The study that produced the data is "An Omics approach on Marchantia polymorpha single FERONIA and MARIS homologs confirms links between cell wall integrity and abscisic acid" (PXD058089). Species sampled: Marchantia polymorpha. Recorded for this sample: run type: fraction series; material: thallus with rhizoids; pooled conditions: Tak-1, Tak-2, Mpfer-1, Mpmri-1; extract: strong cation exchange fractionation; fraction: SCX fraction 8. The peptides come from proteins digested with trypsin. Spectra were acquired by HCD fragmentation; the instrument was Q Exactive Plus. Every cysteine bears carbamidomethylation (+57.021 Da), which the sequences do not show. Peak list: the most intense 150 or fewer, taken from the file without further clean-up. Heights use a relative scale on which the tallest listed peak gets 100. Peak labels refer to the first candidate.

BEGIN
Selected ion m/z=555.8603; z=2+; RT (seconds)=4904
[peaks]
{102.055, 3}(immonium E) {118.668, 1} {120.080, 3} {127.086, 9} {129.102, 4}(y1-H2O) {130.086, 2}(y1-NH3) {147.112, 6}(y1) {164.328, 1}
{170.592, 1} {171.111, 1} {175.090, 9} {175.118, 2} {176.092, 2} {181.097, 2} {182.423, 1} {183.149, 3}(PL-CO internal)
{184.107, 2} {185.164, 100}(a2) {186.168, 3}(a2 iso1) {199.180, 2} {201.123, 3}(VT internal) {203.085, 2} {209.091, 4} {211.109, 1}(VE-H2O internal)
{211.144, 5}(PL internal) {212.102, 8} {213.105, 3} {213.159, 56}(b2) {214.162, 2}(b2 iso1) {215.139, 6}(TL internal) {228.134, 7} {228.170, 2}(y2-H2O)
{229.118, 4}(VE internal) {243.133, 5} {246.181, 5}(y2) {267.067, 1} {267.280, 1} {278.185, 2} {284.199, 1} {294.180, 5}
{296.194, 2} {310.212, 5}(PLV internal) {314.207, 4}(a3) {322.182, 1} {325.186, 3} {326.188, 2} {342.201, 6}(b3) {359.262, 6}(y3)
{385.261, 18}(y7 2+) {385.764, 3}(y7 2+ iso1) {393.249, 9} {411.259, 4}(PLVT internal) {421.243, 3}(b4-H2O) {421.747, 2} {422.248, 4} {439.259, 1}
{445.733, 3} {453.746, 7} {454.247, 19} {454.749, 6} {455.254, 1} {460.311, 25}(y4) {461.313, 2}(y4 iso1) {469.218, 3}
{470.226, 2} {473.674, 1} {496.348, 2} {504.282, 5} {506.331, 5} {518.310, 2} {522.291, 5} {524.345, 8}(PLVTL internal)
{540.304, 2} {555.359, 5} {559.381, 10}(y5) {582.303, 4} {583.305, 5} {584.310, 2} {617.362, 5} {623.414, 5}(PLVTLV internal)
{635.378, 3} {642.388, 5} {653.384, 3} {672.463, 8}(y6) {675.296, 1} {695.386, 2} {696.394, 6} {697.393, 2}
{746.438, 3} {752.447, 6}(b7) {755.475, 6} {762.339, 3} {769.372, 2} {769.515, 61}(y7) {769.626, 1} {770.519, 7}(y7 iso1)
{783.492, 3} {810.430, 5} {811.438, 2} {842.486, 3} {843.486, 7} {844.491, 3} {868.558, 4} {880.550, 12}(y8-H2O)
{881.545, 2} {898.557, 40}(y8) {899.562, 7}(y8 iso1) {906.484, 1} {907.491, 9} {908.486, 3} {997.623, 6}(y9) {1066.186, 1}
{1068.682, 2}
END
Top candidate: LVEPLVTLVK (99%)
Modified residues: none | Theoretical neutral mass: 1109.7060 Da | Precursor error: +0.0 ppm | Intensity explained: 63% | Bond coverage: 9 of 9 | From protein: Uncharacterized protein (AXG93_399s1250, A0A176WL04) | Protein positions: 879-888 | Species: Marchantia polymorpha | Observed mass: 1109.706 Da | Stretches of unproven order: none